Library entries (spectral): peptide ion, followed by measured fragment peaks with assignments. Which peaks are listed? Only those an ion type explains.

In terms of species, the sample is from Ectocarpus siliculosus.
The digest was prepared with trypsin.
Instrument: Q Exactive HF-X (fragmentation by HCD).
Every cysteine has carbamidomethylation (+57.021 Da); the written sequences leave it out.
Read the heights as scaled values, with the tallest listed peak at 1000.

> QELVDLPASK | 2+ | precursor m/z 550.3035
* m/z:86.097, intensity:1000, ann:L/I immonium
* m/z:402.235, intensity:624, ann:y4
* m/z:129.103, intensity:387, ann:y1-H2O
* m/z:630.346, intensity:375, ann:y6
* m/z:541.299, intensity:373, ann:p-H2O^2
* m/z:147.113, intensity:301, ann:y1
* m/z:515.320, intensity:225, ann:y5
* m/z:234.145, intensity:210, ann:y2
* m/z:729.414, intensity:184, ann:y7
* m/z:258.109, intensity:180, ann:b2
* m/z:240.098, intensity:167, ann:b2-H2O
* m/z:354.166, intensity:164, ann:b3-NH3
* m/z:130.087, intensity:163, ann:y1-NH3
* m/z:229.118, intensity:161, ann:DL internal
* m/z:230.114, intensity:159, ann:a2
* m/z:84.081, intensity:157, ann:K-NH3 immonium
* m/z:567.277, intensity:150, ann:b5-H2O
* m/z:201.124, intensity:142, ann:DL-CO internal
* m/z:842.500, intensity:140, ann:y8
* m/z:101.071, intensity:113, ann:a1
* m/z:84.045, intensity:110, ann:E-H2O immonium
* m/z:102.056, intensity:108, ann:E immonium
* m/z:185.165, intensity:102, ann:LV-CO internal
* m/z:680.361, intensity:100, ann:b6-H2O
* m/z:241.081, intensity:86, ann:b2-NH3
* m/z:328.186, intensity:82, ann:LVD internal
* m/z:183.149, intensity:77, ann:LP-CO internal
* m/z:256.129, intensity:76, ann:PAS internal
* m/z:353.182, intensity:69, ann:b3-H2O
* m/z:326.172, intensity:65, ann:DLP internal
* m/z:371.193, intensity:64, ann:b3
* m/z:211.144, intensity:63, ann:LP internal
* m/z:384.225, intensity:58, ann:y4-H2O
* m/z:216.135, intensity:57, ann:y2-H2O
* m/z:169.098, intensity:57, ann:PA internal
* m/z:305.184, intensity:53, ann:y3
* m/z:452.253, intensity:43, ann:b4-H2O
* m/z:213.160, intensity:41, ann:LV internal
* m/z:453.240, intensity:38, ann:b4-NH3
* m/z:425.243, intensity:32, ann:VDLP internal
* m/z:848.456, intensity:29, ann:b8-H2O
* m/z:497.311, intensity:26, ann:y5-H2O
Probability: 0.99

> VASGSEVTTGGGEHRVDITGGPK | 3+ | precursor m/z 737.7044
* m/z:791.399, intensity:1000, ann:y16^2
* m/z:1021.000, intensity:573, ann:y21^2
* m/z:840.936, intensity:432, ann:y17^2
* m/z:740.877, intensity:282, ann:y15^2
* m/z:977.486, intensity:227, ann:y20^2
* m/z:171.113, intensity:220, ann:b2
* m/z:690.354, intensity:188, ann:y14^2
* m/z:905.459, intensity:181, ann:y18^2
* m/z:948.972, intensity:175, ann:y19^2
* m/z:1056.518, intensity:167, ann:y22^2
* m/z:572.340, intensity:68, ann:y6
* m/z:1012.001, intensity:59, ann:y21-H2O^2
* m/z:732.027, intensity:57, ann:p-NH3^3
* m/z:531.240, intensity:57, ann:b6
* m/z:361.137, intensity:55, ann:SGSE internal
* m/z:513.234, intensity:45, ann:b6-H2O
* m/z:681.007, intensity:45, ann:y21^3
* m/z:782.903, intensity:44, ann:y16-H2O^2 iso1
* m/z:459.258, intensity:44, ann:y5
* m/z:258.147, intensity:43, ann:b3
* m/z:540.299, intensity:42, ann:y10^2
* m/z:173.130, intensity:42, ann:VT-CO internal
* m/z:1048.017, intensity:41, ann:y22-NH3^2
* m/z:661.849, intensity:36, ann:y13^2
* m/z:782.399, intensity:33, ann:y16-H2O^2
* m/z:316.153, intensity:32, ann:SEV internal
* m/z:201.124, intensity:32, ann:VT internal
* m/z:232.095, intensity:31, ann:SGS internal
* m/z:301.190, intensity:30, ann:y3
* m/z:612.301, intensity:29, ann:b7-H2O
* m/z:159.077, intensity:29, ann:AS internal
* m/z:297.158, intensity:28, ann:b4-H2O
* m/z:968.474, intensity:28, ann:y20-H2O^2
* m/z:244.167, intensity:27, ann:y2
* m/z:503.245, intensity:27, ann:a6
* m/z:704.685, intensity:27, ann:y22^3
* m/z:358.211, intensity:27, ann:y4
* m/z:731.710, intensity:27, ann:p-H2O^3
Probability: 0.99

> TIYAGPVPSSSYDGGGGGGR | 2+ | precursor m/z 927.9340
* m/z:1153.487, intensity:1000, ann:y13
* m/z:577.247, intensity:296, ann:y13^2
* m/z:1406.627, intensity:266, ann:y16
* m/z:1349.607, intensity:263, ann:y15
* m/z:187.144, intensity:236, ann:a2
* m/z:215.139, intensity:229, ann:b2
* m/z:517.248, intensity:214, ann:y7
* m/z:378.202, intensity:170, ann:b3
* m/z:136.076, intensity:140, ann:Y immonium
* m/z:919.422, intensity:138, ann:p-NH3^2
* m/z:488.251, intensity:129, ann:b5-H2O
* m/z:1477.670, intensity:90, ann:y17
* m/z:325.187, intensity:89, ann:AGPV internal
* m/z:155.082, intensity:74, ann:GP internal
* m/z:175.119, intensity:71, ann:y1
* m/z:226.119, intensity:67, ann:AGP internal
* m/z:1056.435, intensity:59, ann:y12
* m/z:703.819, intensity:58, ann:y16^2
* m/z:449.239, intensity:53, ann:b4
* m/z:969.401, intensity:52, ann:y11
* m/z:235.107, intensity:48, ann:YA internal
* m/z:632.273, intensity:46, ann:y8
* m/z:882.368, intensity:45, ann:y10
* m/z:1640.735, intensity:44, ann:y18
* m/z:292.129, intensity:43, ann:YAG internal
* m/z:197.128, intensity:40, ann:b2-H2O
* m/z:795.339, intensity:40, ann:y9
* m/z:684.375, intensity:36, ann:b7-H2O
* m/z:1136.463, intensity:35, ann:y13-NH3
* m/z:478.268, intensity:35, ann:a5
* m/z:506.261, intensity:33, ann:b5
* m/z:1135.476, intensity:32, ann:y13-H2O
* m/z:1252.552, intensity:32, ann:y14
* m/z:702.381, intensity:31, ann:b7
* m/z:360.191, intensity:25, ann:b3-H2O
* m/z:431.229, intensity:23, ann:b4-H2O
* m/z:346.181, intensity:23, ann:y4
Probability: 0.99

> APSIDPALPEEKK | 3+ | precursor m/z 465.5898
* m/z:630.346, intensity:1000, ann:y5
* m/z:129.103, intensity:594, ann:y1-H2O
* m/z:315.677, intensity:499, ann:y5^2
* m/z:484.239, intensity:459, ann:b5
* m/z:652.332, intensity:377, ann:b7
* m/z:413.204, intensity:341, ann:PSID internal
* m/z:581.294, intensity:274, ann:b6
* m/z:147.113, intensity:218, ann:y1
* m/z:169.098, intensity:218, ann:b2
* m/z:141.103, intensity:218, ann:a2
* m/z:356.145, intensity:187, ann:PEE internal
* m/z:456.261, intensity:160, ann:y8^2
* m/z:275.208, intensity:158, ann:y2
* m/z:130.087, intensity:131, ann:y1-NH3
* m/z:284.124, intensity:111, ann:DPA internal
* m/z:102.056, intensity:109, ann:E immonium
* m/z:404.250, intensity:109, ann:y3
* m/z:743.433, intensity:101, ann:y6
* m/z:533.293, intensity:100, ann:y4
* m/z:510.255, intensity:99, ann:PSIDP internal
* m/z:911.521, intensity:94, ann:y8
* m/z:306.671, intensity:68, ann:y5-H2O^2
* m/z:258.143, intensity:64, ann:y4-H2O^2
* m/z:386.241, intensity:61, ann:y3-H2O
* m/z:563.284, intensity:57, ann:b6-H2O
* m/z:814.460, intensity:55, ann:y7
* m/z:624.336, intensity:54, ann:a7
* m/z:282.181, intensity:53, ann:PAL internal
* m/z:634.320, intensity:49, ann:b7-H2O
* m/z:256.129, intensity:48, ann:b3
* m/z:228.134, intensity:47, ann:a3
* m/z:513.778, intensity:47, ann:y9^2
* m/z:612.330, intensity:46, ann:y5-H2O
* m/z:257.197, intensity:44, ann:y2-H2O
* m/z:369.213, intensity:44, ann:b4
Probability: 0.99

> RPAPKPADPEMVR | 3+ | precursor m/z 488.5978
* m/z:175.119, intensity:1000, ann:y1
* m/z:631.323, intensity:927, ann:y5
* m/z:550.345, intensity:375, ann:b5
* m/z:325.197, intensity:257, ann:b3
* m/z:417.235, intensity:236, ann:b8^2
* m/z:316.166, intensity:183, ann:y5^2
* m/z:746.355, intensity:165, ann:y6
* m/z:457.727, intensity:163, ann:y8^2
* m/z:102.056, intensity:153, ann:E immonium
* m/z:359.723, intensity:145, ann:b7^2
* m/z:914.441, intensity:129, ann:y8
* m/z:324.202, intensity:92, ann:b6^2
* m/z:405.225, intensity:89, ann:y3
* m/z:158.093, intensity:88, ann:y1-NH3
* m/z:817.395, intensity:85, ann:y7
* m/z:254.162, intensity:83, ann:b2
* m/z:157.109, intensity:74, ann:y1-H2O
* m/z:533.322, intensity:73, ann:b5-NH3
Probability: 0.99